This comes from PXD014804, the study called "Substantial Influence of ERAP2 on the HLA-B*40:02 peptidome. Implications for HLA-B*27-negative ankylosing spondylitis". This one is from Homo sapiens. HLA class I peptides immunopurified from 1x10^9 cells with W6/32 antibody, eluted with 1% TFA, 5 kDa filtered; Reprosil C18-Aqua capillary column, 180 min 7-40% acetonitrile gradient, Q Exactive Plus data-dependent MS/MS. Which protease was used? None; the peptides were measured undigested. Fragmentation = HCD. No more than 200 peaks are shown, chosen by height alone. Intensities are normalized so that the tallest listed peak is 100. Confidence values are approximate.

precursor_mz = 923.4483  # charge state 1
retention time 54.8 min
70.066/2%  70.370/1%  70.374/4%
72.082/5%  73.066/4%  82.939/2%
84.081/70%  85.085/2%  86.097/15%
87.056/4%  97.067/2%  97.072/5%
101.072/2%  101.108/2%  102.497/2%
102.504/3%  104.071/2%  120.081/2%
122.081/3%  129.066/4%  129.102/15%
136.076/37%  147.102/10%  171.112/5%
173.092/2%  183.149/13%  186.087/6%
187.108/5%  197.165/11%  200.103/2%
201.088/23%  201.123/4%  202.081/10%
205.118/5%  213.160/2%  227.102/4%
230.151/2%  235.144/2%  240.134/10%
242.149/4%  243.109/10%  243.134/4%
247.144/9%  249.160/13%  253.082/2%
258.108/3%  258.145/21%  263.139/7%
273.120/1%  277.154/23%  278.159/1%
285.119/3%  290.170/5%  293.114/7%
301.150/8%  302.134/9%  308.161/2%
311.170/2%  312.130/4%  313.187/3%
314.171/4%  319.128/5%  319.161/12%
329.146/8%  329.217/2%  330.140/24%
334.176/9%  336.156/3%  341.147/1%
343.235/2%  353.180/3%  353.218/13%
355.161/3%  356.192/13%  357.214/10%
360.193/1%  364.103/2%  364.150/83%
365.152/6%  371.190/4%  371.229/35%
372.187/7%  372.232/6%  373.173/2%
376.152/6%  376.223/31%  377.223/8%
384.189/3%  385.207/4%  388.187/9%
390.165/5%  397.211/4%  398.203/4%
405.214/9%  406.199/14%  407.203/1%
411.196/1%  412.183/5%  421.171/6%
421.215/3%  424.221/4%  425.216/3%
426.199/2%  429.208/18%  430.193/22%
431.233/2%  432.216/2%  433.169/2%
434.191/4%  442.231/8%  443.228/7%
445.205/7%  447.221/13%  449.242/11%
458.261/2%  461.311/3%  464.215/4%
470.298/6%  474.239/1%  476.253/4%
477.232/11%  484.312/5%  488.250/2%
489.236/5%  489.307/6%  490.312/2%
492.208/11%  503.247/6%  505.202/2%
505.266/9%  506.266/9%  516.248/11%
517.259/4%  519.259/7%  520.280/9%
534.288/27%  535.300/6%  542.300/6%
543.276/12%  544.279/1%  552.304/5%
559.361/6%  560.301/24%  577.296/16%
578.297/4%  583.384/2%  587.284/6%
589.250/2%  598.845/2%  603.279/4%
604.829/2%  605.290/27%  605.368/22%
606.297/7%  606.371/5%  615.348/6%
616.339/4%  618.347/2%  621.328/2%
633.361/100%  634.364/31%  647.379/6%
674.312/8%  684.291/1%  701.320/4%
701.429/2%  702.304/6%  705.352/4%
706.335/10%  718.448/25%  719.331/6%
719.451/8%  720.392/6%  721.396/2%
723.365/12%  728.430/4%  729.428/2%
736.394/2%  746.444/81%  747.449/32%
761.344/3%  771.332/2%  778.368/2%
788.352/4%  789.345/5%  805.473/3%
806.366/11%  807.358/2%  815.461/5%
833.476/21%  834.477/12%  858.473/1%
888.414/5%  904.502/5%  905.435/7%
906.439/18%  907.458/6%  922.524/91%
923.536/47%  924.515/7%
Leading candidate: AEYLGANSV
Assignment confidence: 99%
Modified residues: none
Molecular formula: C40H62N10O15
Calculated mass: 922.4396 Da
Matched intensity: 31%
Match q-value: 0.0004
Taxon: Homo sapiens
Stretches of unproven order: A1-E2, G5-A6
Labelled peaks:
m/z 72.082: immonium V
m/z 86.097: immonium L/I
m/z 87.056: immonium N
m/z 136.076: immonium Y
m/z 173.092: a2
m/z 187.108: y2-H2O
m/z 201.088: b2
m/z 205.118: y2
m/z 242.149: internal LGA
m/z 243.109: internal GAN
m/z 273.120: internal ANS
m/z 301.150: y3-H2O
m/z 319.161: y3
m/z 330.140: internal GANS
m/z 334.176: internal YLG
m/z 336.156: a3
m/z 356.192: internal LGAN
m/z 364.150: b3
m/z 365.152: b3 iso1
m/z 372.187: y4-H2O
m/z 373.173: y4-NH3
m/z 388.187: internal EYL-H2O
m/z 405.214: internal YLGA
m/z 406.199: internal EYL
m/z 407.203: internal EYL iso1
m/z 429.208: y5-H2O
m/z 430.193: y5-NH3
m/z 447.221: y5
m/z 449.242: a4
m/z 477.232: b4
m/z 516.248: b5-H2O
m/z 542.300: y6-H2O
m/z 543.276: y6-NH3
m/z 544.279: y6-NH3 iso1
m/z 560.301: y6
m/z 577.296: a6
m/z 578.297: a6 iso1
m/z 587.284: b6-H2O
m/z 605.290: b6
m/z 606.297: b6 iso1
m/z 701.320: b7-H2O
m/z 702.304: b7-NH3
m/z 705.352: y7-H2O
m/z 706.335: y7-NH3
m/z 719.331: b7
m/z 723.365: y7
m/z 778.368: a8
m/z 788.352: b8-H2O
m/z 789.345: b8-NH3
m/z 806.366: b8
m/z 905.435: precursor-H2O
Apparently also in the isolation window: KEIYVISA (1+, m/z 922.53): b2 258.145, y3 290.170, b3 371.229, b4 534.288, y5 552.304, b5 633.361, b6 746.444, b7 833.476